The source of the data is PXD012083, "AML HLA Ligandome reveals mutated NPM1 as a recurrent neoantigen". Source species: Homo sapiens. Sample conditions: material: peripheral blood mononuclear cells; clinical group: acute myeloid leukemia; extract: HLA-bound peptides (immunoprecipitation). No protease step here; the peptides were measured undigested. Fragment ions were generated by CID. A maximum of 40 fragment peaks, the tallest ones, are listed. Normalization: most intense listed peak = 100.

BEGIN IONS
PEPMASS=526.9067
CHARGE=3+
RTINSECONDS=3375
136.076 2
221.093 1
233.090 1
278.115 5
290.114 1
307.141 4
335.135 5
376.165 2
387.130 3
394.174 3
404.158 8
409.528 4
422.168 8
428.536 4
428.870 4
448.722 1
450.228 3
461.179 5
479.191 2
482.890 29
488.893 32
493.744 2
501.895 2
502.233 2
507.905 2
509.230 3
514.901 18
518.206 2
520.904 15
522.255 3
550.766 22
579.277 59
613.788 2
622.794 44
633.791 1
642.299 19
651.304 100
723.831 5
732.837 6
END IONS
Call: GGYGSGGGSGGYGSRRF (confidence 99%)
PTMs: none
Formula: C66H95N23O23
Bond coverage: 8 of 16
Organism: Homo sapiens
Order taken from the database: G10-F17
Assigned peaks:
136.076 Imm-Y
221.093 internal GY
278.115 b3
307.141 a4
335.135 b4
394.174 a5
404.158 b5-H2O
422.168 b5
450.228 y8(2+)
461.179 b6-H2O
479.191 b6
488.893 y15(3+)
493.744 y9(2+)
518.206 b7-H2O
520.904 precursor-H2O(3+)
522.255 y10(2+)
550.766 y11(2+)
579.277 y12(2+)
613.788 y13-H2O(2+)
622.794 y13(2+)
642.299 y14-H2O(2+)
651.304 y14(2+)
723.831 y15-H2O(2+)
732.837 y15(2+)